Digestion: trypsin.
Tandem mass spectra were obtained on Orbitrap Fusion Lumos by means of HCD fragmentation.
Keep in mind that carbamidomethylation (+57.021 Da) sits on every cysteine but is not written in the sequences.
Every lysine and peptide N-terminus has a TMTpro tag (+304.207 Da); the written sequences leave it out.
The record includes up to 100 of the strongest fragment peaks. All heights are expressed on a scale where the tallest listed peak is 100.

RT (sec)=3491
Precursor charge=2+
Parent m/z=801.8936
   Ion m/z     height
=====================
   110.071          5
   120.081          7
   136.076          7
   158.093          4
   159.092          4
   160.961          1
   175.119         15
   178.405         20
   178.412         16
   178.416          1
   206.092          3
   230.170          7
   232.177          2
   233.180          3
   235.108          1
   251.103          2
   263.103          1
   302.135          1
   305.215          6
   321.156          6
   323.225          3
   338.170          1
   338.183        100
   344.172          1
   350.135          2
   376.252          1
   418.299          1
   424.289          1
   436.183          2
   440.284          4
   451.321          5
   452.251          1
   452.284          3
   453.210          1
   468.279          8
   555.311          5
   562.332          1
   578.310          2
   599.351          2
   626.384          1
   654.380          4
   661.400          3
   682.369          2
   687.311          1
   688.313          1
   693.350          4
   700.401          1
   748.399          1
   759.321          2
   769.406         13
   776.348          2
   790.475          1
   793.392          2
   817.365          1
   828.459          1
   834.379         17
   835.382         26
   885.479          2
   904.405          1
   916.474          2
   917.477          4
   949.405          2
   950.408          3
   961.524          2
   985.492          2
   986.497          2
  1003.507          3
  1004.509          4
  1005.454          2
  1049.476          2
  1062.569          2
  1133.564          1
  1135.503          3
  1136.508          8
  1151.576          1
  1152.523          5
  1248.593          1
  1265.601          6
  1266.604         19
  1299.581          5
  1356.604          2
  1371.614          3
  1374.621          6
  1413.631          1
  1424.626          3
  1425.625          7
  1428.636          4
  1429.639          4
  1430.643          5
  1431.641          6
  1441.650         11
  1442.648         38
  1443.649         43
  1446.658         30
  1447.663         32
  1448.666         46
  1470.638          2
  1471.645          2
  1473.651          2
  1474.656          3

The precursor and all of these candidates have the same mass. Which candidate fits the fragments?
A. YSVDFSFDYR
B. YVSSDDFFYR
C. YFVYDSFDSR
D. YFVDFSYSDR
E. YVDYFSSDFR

A, peptide YSVDFSFDYR. How many b and y ions match? 14 for A, 8 for B, 4 for C, 4 for D and 5 for E.

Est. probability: 0.99
Assigned peaks: 120.081 is imm(F) | 136.076 is imm(Y) | 158.093 is y1-NH3 | 175.119 is y1 | 302.135 is internal SVD | 305.215 is cleaved tag | 321.156 is y2-NH3 | 338.183 is y2 | 350.135 is internal DFS | 436.183 is y3-NH3 | 440.284 is a1 | 453.210 is y3 | 468.279 is b1 | 555.311 is b2 | 626.384 is a3 | 654.380 is b3 | 687.311 is y5 | 769.406 is b4 | 834.379 is y6 | 916.474 is b5 | 949.405 is y7 | 985.492 is b6-H2O | 1003.507 is b6 | 1135.503 is y9 | 1265.601 is b8